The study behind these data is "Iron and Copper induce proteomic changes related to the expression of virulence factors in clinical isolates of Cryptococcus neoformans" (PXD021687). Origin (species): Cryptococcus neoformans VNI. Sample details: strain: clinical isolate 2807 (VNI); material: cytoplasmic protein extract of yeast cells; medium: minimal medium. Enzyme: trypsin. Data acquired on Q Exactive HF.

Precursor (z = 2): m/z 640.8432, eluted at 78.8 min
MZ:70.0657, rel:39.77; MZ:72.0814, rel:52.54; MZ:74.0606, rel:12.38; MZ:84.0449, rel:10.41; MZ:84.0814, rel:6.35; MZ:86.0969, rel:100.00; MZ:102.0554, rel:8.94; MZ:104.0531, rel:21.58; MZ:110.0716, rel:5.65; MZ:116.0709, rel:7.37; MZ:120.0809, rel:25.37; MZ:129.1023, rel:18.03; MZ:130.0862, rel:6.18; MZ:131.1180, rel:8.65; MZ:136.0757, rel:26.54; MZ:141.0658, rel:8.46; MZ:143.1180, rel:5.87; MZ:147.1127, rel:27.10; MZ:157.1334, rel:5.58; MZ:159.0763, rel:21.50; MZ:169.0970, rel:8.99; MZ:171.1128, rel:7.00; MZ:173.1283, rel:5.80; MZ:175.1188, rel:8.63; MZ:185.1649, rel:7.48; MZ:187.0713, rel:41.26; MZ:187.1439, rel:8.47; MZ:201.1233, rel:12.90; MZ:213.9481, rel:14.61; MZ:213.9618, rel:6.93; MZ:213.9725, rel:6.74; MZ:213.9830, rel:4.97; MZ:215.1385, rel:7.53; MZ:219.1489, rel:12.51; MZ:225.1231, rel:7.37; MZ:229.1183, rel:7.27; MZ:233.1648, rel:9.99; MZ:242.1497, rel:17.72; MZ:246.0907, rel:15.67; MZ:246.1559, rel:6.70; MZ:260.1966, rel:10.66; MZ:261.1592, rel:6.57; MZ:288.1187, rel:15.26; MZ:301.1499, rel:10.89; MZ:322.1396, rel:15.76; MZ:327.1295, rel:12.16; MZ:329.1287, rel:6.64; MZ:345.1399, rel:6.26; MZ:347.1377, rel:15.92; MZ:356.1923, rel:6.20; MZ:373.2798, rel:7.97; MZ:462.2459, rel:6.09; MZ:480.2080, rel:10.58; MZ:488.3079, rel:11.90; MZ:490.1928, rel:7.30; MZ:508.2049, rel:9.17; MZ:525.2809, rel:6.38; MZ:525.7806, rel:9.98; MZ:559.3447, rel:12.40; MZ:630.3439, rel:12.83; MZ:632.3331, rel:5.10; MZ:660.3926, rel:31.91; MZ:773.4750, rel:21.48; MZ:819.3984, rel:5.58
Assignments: 74.06: immonium T, 84.04: immonium E-H2O, 84.08: immonium K-NH3, 86.10: immonium L/I, 102.06: immonium E, 129.10: y1-H2O, 130.09: y1-NH3, 136.08: immonium Y, 147.11: y1, 159.08: a2, 187.07: b2, 187.14: IT-CO internal, 201.12: DL-CO internal, 215.14: IT internal, 229.12: DL internal, 260.20: y2, 288.12: b3, 322.14: TGY internal, 327.13: b4-H2O, 345.14: b4, 373.28: y3, 480.21: a5, 488.31: y4, 490.19: b5-H2O, 508.20: b5, 559.34: y5, 632.33: precursor-NH3²⁺, 660.39: y6, 773.48: y7
Proposed peptide: GETGYITADLIK
Chance of being right: 99%
Modifications: none | Molecular formula: C57H93N13O20 | Theoretical neutral mass: 1279.6660 Da | Error: +4.6 ppm | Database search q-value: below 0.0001 | From protein: cytochrome-b5 reductase (CNAG_05462, J9VWT4) | Organism: Cryptococcus neoformans | Measured neutral mass: 1279.672 Da | Residues the ladder does not order: G1-E2